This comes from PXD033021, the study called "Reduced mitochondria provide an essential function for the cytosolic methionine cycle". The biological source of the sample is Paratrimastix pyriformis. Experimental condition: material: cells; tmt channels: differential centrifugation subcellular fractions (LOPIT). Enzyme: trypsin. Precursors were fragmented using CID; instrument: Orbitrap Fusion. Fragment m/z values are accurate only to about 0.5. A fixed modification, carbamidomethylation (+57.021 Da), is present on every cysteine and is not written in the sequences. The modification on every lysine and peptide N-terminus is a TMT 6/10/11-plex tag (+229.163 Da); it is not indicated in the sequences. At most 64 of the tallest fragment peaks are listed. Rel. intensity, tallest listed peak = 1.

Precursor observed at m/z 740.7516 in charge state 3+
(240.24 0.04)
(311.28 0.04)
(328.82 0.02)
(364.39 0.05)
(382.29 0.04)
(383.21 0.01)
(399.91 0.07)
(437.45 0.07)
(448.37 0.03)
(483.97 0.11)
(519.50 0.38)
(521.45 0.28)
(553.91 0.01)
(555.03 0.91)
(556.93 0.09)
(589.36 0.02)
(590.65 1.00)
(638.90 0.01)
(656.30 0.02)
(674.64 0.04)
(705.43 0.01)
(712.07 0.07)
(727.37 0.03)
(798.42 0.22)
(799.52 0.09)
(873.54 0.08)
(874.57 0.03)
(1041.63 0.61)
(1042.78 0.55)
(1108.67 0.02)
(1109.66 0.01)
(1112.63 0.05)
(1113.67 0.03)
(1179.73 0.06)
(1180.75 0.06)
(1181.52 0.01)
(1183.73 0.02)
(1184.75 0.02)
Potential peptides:
- AAAAAAAAPAAAAPAPAAEEK [highly likely]
Chemical formula: C92[13C]8H164N24[15N]2O30
Mass error: +0.6 ppm
Matched intensity: 85%
Bonds covered: 9 of 20
Protein match: Nascent polypeptide-associated complex subunit beta (PAPYR_10044, A0ABQ8U6W8)
Location: 134-154
Species: Paratrimastix pyriformis
Specificity: one end was not made by the enzyme
Order not shown by the fragments: A1-A7, P14-A15, P16-A17, A18-K21
Assignments:
364.39 → b7^2
399.91 → b8^2
437.45 → y6^2
448.37 → b9^2
483.97 → b10^2
519.50 → b11^2
521.45 → y8^2
555.03 → b12^2
556.93 → y9^2
590.65 → b13^2
674.64 → b15^2
705.43 → y4
712.07 → y13^2
727.37 → b7
798.42 → b8
799.52 → b8 M+1
873.54 → y6
874.57 → y6 M+1
1041.63 → y8
1108.67 → b12
1109.66 → b12 M+1
1112.63 → y9
1113.67 → y9 M+1
1179.73 → b13
1180.75 → b13 M+1
1183.73 → y10
1184.75 → y10 M+1